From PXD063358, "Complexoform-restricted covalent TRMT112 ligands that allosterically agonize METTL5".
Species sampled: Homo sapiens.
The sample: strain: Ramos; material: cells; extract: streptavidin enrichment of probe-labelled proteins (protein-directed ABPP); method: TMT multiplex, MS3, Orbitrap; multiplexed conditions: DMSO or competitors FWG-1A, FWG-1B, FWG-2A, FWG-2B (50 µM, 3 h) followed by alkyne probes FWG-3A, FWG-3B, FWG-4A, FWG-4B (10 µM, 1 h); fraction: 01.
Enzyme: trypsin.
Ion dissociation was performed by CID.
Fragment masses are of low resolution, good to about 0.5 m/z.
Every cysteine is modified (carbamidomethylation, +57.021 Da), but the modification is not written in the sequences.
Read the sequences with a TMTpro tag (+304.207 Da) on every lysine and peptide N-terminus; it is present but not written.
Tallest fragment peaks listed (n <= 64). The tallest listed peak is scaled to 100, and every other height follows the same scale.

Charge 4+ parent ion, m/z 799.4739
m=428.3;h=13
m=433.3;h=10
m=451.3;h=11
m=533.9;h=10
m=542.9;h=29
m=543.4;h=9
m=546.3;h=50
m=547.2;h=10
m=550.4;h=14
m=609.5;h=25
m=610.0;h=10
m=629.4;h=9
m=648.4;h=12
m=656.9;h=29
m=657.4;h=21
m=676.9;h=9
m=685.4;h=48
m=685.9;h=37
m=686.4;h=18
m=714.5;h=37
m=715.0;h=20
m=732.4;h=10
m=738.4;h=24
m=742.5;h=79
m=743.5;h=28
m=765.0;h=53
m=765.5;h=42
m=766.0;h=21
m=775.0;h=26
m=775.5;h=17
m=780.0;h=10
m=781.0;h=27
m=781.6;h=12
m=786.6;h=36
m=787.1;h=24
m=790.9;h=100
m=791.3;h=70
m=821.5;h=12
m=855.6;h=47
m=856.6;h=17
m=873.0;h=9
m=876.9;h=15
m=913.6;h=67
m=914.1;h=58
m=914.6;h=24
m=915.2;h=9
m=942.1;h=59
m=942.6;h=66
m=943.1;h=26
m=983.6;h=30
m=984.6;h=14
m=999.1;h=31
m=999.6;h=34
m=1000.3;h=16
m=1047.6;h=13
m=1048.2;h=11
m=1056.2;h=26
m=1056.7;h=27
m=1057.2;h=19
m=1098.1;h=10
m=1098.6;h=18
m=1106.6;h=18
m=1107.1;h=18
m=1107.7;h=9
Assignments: y1 at 451.3, y2 at 550.4, y6 at 942.6, y12++ at 765.0, y13++ at 821.5, y15++ at 913.6, y16++ at 942.1, y17++ at 999.1, y18++ at 1056.2, y19++ at 1107.1, b1 at 433.3, b2 at 546.3, b4 at 742.5, b5 at 855.6, b6 at 983.6, y11++ or a4 at 714.5, b2 isotope at 547.2, b4 isotope at 743.5, b5 isotope at 856.6, b6 isotope at 984.6
Match: QIPVLQTNNGPSLTGLTTIAAHLVK, 0.99
Molecular formula: C131[13C]14H246N34[15N]4O41; Monoisotopic mass: 3193.8684 Da; Precursor error: -0.6 ppm; Intensity explained: 40%; Cleavages seen: 14 of 24; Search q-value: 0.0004